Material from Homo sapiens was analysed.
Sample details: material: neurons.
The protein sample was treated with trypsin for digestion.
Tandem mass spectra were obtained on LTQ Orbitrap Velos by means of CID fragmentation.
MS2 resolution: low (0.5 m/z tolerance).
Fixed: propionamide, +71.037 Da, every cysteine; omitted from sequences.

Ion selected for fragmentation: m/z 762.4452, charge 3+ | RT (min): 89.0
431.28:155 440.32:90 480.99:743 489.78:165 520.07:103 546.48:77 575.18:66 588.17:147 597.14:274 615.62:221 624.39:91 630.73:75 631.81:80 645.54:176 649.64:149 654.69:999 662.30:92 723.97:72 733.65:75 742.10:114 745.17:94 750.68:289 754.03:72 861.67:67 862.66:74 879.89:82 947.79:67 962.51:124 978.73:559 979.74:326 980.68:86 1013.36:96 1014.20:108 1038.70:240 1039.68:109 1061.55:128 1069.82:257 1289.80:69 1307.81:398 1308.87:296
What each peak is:
1038.70,y9
520.07,y9++
1307.81,y12
654.69,y12++
440.32,b8++
978.73,b9
489.78,b9++
624.39,b12++
597.14,y11-H2O++
1289.80,y12-H2O
645.54,y12-H2O++
861.67,b8-H2O
862.66,b8-NH3
615.62,b12-H2O++
750.68,a7
979.74,b9 13C
1039.68,y9 13C
1308.87,y12 13C
Match: LRPLVQATVPATPEQPVLDLK, probability 0.80
Measured neutral mass: 2284.314 Da